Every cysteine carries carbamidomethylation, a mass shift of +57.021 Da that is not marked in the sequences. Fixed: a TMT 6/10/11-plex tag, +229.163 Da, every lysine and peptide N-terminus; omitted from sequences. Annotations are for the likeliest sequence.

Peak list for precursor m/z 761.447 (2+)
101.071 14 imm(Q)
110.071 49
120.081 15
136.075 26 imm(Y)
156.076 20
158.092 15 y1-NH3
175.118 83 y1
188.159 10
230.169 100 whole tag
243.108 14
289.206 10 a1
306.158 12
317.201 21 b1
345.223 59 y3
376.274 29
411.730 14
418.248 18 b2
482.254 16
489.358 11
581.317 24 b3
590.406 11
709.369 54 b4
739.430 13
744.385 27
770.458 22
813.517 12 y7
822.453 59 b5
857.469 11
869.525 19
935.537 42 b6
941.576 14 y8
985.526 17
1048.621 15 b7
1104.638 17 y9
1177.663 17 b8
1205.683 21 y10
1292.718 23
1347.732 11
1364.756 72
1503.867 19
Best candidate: STYQIILEGIR, high, 99%
Modified residues: only the fixed ones
Calculated mass: 1520.8765 Da
Source protein: Uncharacterized protein (NEMVEDRAFT_v1g198667, A7RL30)
Residues: 3640-3650
Neutral mass: 1520.879 Da
Cleavage: one end was not made by the enzyme
Residues the ladder does not order: G9-I10

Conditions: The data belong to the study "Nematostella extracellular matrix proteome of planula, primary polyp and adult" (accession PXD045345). Sample: Nematostella vectensis. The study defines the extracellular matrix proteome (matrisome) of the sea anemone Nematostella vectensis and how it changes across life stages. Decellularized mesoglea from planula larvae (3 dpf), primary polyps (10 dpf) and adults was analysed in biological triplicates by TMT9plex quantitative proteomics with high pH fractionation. The sample: material: decellularized mesoglea (extracellular matrix). Proteins were digested with trypsin. The instrument in this experiment was Q Exactive.